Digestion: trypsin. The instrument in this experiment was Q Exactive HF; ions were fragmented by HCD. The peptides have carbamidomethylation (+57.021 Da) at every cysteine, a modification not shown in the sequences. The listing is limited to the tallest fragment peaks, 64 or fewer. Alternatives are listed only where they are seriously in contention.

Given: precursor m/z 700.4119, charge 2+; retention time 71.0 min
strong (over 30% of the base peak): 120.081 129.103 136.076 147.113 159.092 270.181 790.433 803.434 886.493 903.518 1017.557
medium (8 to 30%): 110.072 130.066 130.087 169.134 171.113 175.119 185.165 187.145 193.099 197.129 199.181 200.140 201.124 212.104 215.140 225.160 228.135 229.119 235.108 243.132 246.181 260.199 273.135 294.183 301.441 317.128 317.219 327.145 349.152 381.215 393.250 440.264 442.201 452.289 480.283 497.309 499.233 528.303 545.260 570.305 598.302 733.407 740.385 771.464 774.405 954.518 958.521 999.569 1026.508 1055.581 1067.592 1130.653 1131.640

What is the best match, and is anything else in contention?
LGVLNLGSSLEAVK, secure

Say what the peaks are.
ion	m/z
y1	147.113
y2	246.181
y3	317.219
y7	733.407
y8	790.433
y9	903.518
y10	1017.557
y11	1130.653
b2	171.113
b3	270.181
b5	497.309
y1-H2O	129.103
y1-NH3	130.087
y9-NH3	886.493
b5-NH3	480.283